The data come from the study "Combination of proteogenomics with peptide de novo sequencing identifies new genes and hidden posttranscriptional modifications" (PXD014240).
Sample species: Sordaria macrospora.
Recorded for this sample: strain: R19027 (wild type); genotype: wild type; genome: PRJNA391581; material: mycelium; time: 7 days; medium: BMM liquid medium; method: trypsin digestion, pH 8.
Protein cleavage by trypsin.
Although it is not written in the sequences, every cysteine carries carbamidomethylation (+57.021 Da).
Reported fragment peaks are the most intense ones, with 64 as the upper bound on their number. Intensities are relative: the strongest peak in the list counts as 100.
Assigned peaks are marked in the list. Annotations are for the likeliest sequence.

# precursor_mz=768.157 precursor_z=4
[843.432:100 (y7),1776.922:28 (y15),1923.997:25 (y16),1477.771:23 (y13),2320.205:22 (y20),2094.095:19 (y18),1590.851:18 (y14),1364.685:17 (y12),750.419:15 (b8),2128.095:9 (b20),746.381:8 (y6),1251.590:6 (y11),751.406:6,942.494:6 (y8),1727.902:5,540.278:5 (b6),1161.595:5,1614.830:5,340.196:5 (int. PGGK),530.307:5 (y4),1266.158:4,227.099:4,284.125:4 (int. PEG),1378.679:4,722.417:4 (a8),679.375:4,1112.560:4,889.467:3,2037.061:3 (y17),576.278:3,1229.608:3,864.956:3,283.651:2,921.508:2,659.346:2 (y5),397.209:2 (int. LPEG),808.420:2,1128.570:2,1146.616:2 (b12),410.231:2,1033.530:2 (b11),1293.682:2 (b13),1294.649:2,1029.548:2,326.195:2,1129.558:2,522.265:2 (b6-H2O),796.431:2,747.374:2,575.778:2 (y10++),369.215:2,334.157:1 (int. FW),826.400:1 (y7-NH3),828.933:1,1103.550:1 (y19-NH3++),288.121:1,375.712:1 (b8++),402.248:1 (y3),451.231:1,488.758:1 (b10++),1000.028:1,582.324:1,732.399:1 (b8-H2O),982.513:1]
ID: APGGKEPLPEGLFWLLLTGEVPSEQQVR, carrying a sodium ion in place of a proton (+21.982 Da) at an undetermined site
Assignment confidence: 0.90
From protein: Citrate synthase (SMACR_02401, A0A8S8ZFM5); Protein's organism: Sordaria macrospora; Observed mass: 3068.599 Da